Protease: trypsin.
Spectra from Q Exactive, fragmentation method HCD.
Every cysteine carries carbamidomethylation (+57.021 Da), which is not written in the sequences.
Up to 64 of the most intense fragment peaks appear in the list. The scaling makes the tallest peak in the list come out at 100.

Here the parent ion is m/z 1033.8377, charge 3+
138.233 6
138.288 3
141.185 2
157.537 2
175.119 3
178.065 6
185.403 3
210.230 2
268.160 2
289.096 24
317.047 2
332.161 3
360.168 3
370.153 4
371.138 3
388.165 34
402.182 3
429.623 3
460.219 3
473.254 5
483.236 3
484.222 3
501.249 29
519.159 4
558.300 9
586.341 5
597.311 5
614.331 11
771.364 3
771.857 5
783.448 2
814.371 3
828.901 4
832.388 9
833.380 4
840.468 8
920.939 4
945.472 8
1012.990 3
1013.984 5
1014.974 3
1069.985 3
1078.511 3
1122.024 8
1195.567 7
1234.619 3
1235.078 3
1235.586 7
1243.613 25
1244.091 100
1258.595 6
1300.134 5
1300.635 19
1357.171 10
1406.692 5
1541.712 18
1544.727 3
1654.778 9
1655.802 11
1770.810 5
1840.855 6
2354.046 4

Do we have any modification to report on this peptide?
No.

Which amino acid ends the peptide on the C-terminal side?
Arginine (R).

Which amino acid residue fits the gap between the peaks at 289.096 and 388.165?
They sit 99.069 apart, and that matches valine (V) (residue mass 99.068).

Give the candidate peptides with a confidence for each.
CQVLLPFSQSVADLPADECEGPKPASQR - 99%

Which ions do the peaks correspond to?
[(175.12, "y1"), (289.10, "b2"), (332.16, "int(PFS)"), (360.17, "a3"), (370.15, "b3-H2O"), (371.14, "b3-NH3"), (388.17, "b3"), (460.22, "int(PFSQ)"), (473.25, "a4"), (483.24, "b4-H2O"), (484.22, "b4-NH3"), (501.25, "b4"), (558.30, "y5"), (586.34, "a5"), (597.31, "b5-NH3"), (614.33, "b5"), (771.36, "y14^2"), (783.45, "y7"), (840.47, "y8"), (920.94, "y17^2"), (945.47, "b8"), (1013.98, "y19^2"), (1235.08, "y23-NH3^2"), (1235.59, "y23-NH3^2 iso1"), (1258.60, "y11"), (1300.13, "y24^2"), (1541.71, "y14"), (1654.78, "y15"), (1840.86, "y17")]